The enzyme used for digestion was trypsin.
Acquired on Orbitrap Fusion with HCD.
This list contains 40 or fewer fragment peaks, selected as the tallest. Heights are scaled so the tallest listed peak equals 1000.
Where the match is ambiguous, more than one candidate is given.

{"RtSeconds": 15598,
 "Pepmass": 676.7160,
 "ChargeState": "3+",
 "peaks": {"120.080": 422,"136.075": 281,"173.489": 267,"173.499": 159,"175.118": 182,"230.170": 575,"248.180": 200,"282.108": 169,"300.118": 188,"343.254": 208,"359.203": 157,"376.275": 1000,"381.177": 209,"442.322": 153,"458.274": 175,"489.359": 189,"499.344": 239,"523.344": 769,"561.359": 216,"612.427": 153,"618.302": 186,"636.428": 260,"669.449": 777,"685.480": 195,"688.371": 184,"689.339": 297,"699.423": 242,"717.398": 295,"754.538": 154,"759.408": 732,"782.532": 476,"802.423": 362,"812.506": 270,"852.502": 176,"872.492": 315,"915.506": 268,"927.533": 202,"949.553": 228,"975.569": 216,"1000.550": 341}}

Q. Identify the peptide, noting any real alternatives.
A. (tmt)-LEDTALQILLAC(cam)PVSR, confident

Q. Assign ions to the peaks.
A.
y1 175.118
y4 458.274
y5 618.302
y6 689.339
y7 802.423
y8 915.506
b1 343.254
b4 688.371
b5 759.408
b6 872.492
b7 1000.550
whole tag 230.170

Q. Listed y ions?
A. y1, y4, y5, y6, y7 and y8.

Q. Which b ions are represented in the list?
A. b1, b4, b5, b6 and b7.

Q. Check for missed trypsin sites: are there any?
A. Missed cleavages: none.

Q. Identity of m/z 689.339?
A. The signal at m/z 689.339 corresponds to y6, namely the last 6 residues (ACPVSR), charge 1+.